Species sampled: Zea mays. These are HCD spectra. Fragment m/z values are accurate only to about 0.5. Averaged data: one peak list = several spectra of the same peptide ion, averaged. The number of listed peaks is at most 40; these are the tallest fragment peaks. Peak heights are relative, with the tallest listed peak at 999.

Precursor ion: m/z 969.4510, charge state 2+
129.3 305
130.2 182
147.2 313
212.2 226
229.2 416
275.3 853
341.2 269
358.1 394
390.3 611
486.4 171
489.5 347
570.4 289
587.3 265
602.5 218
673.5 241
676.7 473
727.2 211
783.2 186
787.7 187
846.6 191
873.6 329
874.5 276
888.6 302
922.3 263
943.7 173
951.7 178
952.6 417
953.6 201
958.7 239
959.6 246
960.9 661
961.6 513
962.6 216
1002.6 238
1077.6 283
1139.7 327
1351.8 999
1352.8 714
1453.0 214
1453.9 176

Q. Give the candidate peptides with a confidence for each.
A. NNEQTPDHNSQALVDGAK
Estimated probability: 99%
Other possibilities: n/a

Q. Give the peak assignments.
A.
y1 147.2
y3 275.3
y4 390.3
y5 489.5
y6 602.5
y7 673.5
y9 888.6
y10 1002.6
y11 1139.7
y13 1351.8
y13(2+) 676.7
y14 1453.0
y14(2+) 727.2
b2 229.2
b3 358.1
b4 486.4
b5 587.3
y16-H2O(2+) 846.6
b2-NH3 212.2
b3-NH3 341.2
b5-NH3 or y11(2+) 570.4
prec-H2O(2+) 960.9
y13+i 1352.8
y14+i 1453.9

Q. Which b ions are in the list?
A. b2, b3, b4 and b5.

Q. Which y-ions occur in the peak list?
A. y1, y3, y4, y5, y6, y7, y9, y10, y11, y13 and y14.